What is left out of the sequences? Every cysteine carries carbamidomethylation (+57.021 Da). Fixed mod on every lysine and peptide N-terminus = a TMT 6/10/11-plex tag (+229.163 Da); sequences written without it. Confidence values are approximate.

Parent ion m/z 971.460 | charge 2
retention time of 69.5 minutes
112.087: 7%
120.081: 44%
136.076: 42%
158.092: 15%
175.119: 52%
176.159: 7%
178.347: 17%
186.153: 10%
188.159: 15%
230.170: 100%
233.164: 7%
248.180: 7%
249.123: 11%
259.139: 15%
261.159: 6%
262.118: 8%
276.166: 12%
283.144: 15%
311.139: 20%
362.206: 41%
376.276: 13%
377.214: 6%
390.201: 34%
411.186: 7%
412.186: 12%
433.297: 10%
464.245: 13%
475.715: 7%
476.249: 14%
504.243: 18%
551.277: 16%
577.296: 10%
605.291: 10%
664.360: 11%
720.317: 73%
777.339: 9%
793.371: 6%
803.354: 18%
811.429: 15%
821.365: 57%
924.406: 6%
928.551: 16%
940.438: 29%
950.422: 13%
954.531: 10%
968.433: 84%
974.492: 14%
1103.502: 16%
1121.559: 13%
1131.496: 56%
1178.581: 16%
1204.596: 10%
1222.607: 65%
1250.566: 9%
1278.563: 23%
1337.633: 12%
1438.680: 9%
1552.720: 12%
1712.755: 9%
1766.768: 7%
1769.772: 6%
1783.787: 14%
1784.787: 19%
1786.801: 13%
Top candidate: CNTDTFYFISSTTR
Confidence: firm
Modifications: only the fixed ones; Calculated monoisotopic mass: 1940.9141 Da; Matched intensity: 82%; Bond coverage: 13 of 13; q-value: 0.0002; Taxon: Homo sapiens; Neutral mass: 1940.905 Da
Assignments:
m/z 112.087: immonium R-NH3
m/z 120.081: immonium F
m/z 136.076: immonium Y
m/z 158.092: y1-NH3
m/z 175.119: y1
m/z 230.170: intact tag
m/z 233.164: int. FI-CO
m/z 249.123: int. TF
m/z 259.139: y2-NH3
m/z 261.159: int. FI
m/z 276.166: y2
m/z 283.144: int. FY-CO
m/z 311.139: int. FY
m/z 362.206: a1
m/z 377.214: y3
m/z 390.201: b1
m/z 412.186: int. TFY
m/z 464.245: y4
m/z 476.249: a2
m/z 504.243: b2
m/z 551.277: y5
m/z 577.296: a3
m/z 605.291: b3
m/z 664.360: y6
m/z 720.317: b4
m/z 793.371: a5
m/z 803.354: b5-H2O
m/z 811.429: y7
m/z 821.365: b5
m/z 940.438: a6
m/z 950.422: b6-H2O
m/z 968.433: b6
m/z 974.492: y8
m/z 1103.502: a7
m/z 1121.559: y9
m/z 1131.496: b7
m/z 1204.596: y10-H2O
m/z 1222.607: y10
m/z 1250.566: a8
m/z 1278.563: b8
m/z 1337.633: y11
m/z 1438.680: y12
m/z 1552.720: y13

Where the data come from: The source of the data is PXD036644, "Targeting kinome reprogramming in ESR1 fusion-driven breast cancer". Species listed for the study: Homo sapiens and Mus musculus. The digest was prepared with trypsin. Tandem mass spectra were obtained on LTQ Orbitrap by means of HCD fragmentation.